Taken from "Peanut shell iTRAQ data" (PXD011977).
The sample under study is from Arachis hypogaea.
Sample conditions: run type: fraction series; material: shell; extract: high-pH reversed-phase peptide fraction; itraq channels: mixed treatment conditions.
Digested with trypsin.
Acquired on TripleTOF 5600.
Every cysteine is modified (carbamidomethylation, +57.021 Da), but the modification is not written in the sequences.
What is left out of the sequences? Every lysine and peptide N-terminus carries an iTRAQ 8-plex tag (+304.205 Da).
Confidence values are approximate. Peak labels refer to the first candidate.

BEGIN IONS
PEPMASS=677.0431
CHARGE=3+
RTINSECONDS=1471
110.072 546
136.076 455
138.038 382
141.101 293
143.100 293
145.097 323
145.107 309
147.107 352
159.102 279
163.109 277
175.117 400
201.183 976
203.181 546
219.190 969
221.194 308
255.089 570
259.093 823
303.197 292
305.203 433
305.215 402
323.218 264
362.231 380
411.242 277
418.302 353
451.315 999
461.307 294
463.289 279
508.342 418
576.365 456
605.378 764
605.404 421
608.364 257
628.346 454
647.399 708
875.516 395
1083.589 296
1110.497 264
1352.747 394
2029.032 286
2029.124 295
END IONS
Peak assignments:
m/z 175.117: y1
m/z 305.215: cleaved tag
m/z 411.242: y4-17
m/z 463.289: b2
m/z 576.365: b3
m/z 628.346: y6
m/z 647.399: b4
m/z 875.516: b6
m/z 1083.589: y11
m/z 2029.124: precursor
Best candidate: SAIAIDAPSSLAEAPGVR
Chance of being right: 90%
Other contenders: n/a
Mods: only the fixed ones
Molecular formula: C81[13C]7H149N24[15N]O29
Monoisotopic mass: 2028.1158 Da
Error: -4.1 ppm
Explained intensity: 23%
Neutral mass: 2028.107 Da
Specificity: one end was not made by the enzyme